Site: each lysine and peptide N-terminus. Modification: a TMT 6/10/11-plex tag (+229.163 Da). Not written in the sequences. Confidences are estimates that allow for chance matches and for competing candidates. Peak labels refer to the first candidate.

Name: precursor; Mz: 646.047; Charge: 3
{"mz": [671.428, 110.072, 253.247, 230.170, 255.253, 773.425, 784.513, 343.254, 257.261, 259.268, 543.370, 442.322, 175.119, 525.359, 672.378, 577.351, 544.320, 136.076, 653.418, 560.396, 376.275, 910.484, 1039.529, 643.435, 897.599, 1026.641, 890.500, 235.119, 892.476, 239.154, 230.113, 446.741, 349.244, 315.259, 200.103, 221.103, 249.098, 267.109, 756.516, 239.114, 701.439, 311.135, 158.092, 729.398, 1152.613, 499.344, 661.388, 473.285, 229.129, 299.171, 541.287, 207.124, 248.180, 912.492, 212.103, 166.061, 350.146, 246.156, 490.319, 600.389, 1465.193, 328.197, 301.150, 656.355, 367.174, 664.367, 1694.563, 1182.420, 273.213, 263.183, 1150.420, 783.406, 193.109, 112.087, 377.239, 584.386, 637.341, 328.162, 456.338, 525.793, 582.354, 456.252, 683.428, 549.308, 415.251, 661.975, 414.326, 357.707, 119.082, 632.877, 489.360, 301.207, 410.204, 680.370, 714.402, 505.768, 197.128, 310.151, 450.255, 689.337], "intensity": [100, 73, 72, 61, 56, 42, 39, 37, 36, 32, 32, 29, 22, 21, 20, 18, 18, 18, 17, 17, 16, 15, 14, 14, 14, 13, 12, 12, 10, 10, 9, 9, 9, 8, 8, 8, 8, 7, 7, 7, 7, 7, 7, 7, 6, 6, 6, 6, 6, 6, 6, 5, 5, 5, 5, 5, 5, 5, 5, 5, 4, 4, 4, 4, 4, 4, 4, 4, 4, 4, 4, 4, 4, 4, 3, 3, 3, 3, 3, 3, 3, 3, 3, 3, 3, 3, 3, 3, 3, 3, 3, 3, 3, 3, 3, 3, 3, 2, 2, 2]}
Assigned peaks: 110.072 Imm-H, 112.087 Imm-R-NH3, 158.092 y_1-NH3, 175.119 y_1, 200.103 int QA, 212.103 int TQ-H2O, 221.103 int HT-H2O, 229.129 y_2-NH3, 230.113 int TQ, 230.170 tag ion, 239.114 int HT, 246.156 y_2, 249.098 int EH-H2O, 267.109 int EH, 299.171 int AQV, 301.150 int TQA, 315.259 a_1, 328.162 int QAQ, 328.197 y_3-NH3, 343.254 b_1, 367.174 int HTQ, 414.326 a_2, 442.322 b_2, 446.741 y_8-H2O(2+), 456.252 y_4-NH3, 473.285 y_4, 525.359 b_3-H2O, 543.370 b_3, 544.320 y_5, 582.354 b_8(2+), 632.877 b_9(2+), 643.435 a_4, 653.418 b_4-H2O, 671.428 b_4, 672.378 y_6, 756.516 a_5, 773.425 y_7, 784.513 b_5, 892.476 y_8-H2O, 897.599 b_6, 910.484 y_8, 1026.641 b_7, 1039.529 y_9, 1152.613 y_10
Sequence: LVTQILEHTQAQVAR
ID confidence: 99%
Modifications: only the fixed ones
Theoretical neutral mass: 1935.1104 Da
Intensity explained: 61%
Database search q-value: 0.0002
Source protein: Eukaryotic translation initiation factor 3 subunit E (KIW84_062664, A0A9D4W7U7)
Taxon: Pisum sativum
Order not shown by the fragments: Q12-V13

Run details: Origin (species): Lathyrus oleraceus subsp. oleraceus. Sample conditions: material: seed protein isolate. Peptides were produced with trypsin as the protease. These spectra were measured on Q Exactive.